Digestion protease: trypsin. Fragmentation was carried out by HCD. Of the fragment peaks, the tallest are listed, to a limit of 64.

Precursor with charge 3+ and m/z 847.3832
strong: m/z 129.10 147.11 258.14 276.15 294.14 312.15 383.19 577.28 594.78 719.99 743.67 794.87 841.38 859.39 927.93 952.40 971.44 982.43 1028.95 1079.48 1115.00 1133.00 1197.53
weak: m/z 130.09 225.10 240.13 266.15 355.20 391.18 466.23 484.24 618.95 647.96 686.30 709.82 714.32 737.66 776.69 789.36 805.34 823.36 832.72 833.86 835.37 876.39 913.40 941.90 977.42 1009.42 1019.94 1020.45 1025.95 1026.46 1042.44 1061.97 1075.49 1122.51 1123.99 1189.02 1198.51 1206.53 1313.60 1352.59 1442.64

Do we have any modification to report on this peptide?
Yes, this peptide has cyclisation to pyroglutamate on the N-terminus.

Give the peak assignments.
147.11 y1, 276.15 y2, 391.18 y3, 577.28 y5, 789.36 y7, 594.78 y10++, 709.82 y12++, 794.87 y14++, 859.39 y15++, 927.93 y16++, 971.44 y17++, 1028.95 y18++, 1079.48 y19++, 1115.00 y20++, 743.67 y20+++, 776.69 y21+++, 312.15 b3, 383.19 b4, 484.24 b5, 686.30 b7, 823.36 b8, 952.40 b9, 1009.42 b10, 1122.51 b11, 1352.59 b13, 876.39 b16++, 982.43 b18++, 1025.95 b19++, 1075.49 b20++, 1133.00 b21++, 129.10 y1-H2O, 130.09 y1-NH3, 258.14 y2-H2O, 294.14 b3-H2O, 466.23 b5-H2O, 805.34 b8-H2O, 1206.53 b12-NH3, 1123.99 b21-H2O++, 355.20 a4, 841.38 prec-H2O+++, 225.10 internal SH, 1026.46 b19++ 13C

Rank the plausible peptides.
[Gln->pyro-Glu]-QTVATDSHEGLTENREPDSVDEK
Match probability: 0.99
Runners-up: none found